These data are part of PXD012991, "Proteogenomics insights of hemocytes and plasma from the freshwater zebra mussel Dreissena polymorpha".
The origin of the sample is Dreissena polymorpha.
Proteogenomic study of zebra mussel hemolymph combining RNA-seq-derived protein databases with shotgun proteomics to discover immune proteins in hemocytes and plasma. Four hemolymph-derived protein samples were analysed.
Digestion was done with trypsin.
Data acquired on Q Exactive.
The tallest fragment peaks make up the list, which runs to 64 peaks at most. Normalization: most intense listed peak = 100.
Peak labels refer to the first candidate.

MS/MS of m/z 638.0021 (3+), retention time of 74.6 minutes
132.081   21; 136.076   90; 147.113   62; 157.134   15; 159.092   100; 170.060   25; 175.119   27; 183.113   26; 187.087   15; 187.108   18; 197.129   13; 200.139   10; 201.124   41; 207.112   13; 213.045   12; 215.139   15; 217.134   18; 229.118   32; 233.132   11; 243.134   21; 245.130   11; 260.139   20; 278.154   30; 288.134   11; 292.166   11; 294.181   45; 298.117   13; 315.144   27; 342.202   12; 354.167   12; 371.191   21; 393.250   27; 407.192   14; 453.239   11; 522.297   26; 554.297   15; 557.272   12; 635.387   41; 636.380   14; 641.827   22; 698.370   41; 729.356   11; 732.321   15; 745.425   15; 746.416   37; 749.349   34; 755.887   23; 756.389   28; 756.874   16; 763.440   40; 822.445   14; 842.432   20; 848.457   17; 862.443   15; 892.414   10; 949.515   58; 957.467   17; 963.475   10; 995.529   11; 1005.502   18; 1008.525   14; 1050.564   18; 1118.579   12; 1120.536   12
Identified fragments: 147.113 (y1 +K) | 294.181 (y2 +F) | 393.250 (y3 +V) | 197.129 (y3 2+) | 522.297 (y4 +E) | 635.387 (y5 +L) | 763.440 (y6 +Q) | 949.515 (y7 +W) | 1050.564 (y8 +T) | 292.166 (b2 +YK) | 407.192 (b3 +D) | 749.349 (b6 +VEN) | 862.443 (b7 +L) | 963.475 (b8 +T) | 745.425 (y6-H2O) | 746.416 (y6-NH3) | 732.321 (b6-NH3) | 201.124 (internal VE-CO) | 215.139 (internal LT) | 229.118 (internal VE) | 243.134 (internal LE) | 260.139 (internal TW-CO) | 288.134 (internal TW) | 315.144 (internal WQ) | 342.202 (internal LEV) | 371.191 (internal QLE) | 557.272 (internal WQLE) | 136.076 (imm Y) | 159.092 (imm W)
First choice: YKDVENLTWQLEVFK
Conf.: near certain, 99%
Modifications: none
Elemental formula: C90H134N20O26
Monoisotopic mass: 1910.9778 Da
Precursor mass error: +3.5 ppm
Explained intensity: 59%
Protein match: EF-hand domain-containing protein (DPMN_051188, A0A9D4CHF6)
Taxon: Dreissena polymorpha
Neutral mass: 1910.984 Da
Residues whose order the peaks leave open: Y1-K2, V4-N6